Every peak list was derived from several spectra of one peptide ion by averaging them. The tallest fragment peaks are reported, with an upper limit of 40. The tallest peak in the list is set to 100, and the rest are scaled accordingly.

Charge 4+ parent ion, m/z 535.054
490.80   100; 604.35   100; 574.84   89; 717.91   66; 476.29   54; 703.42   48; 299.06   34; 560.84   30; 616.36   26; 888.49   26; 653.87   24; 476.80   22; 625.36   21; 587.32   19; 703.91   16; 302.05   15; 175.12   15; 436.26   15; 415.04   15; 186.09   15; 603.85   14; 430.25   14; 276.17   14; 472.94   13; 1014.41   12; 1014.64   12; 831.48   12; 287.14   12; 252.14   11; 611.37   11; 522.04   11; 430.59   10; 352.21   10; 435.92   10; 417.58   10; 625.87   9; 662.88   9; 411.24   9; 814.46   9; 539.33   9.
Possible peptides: {"RGRKPAAATAPATGQVQSLTR": 0.99}
Molecular formula: C89H157N33O28; Monoisotopic mass: 2136.1876 Da; Intensity explained: 70%
Annotation:
- y1, 175.12
- GQ internal, 186.09
- y2, 276.17
- TGQ internal, 287.14
- y6^2+, 352.21
- b14^3+, 436.26
- y4, 476.29
- b10^2+, 490.80
- b11^2+, 539.33
- b12^2+, 574.84
- y5-NH3, 587.32
- y5, 604.35
- b13-H2O^2+, 616.36
- b13^2+, 625.36
- b13^2+ isotope, 625.87
- b14^2+, 653.87
- y6, 703.42
- b15^2+, 717.91
- y7, 831.48
- y8, 888.49

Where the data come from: The sample derives from Escherichia coli. Fragmentation by HCD.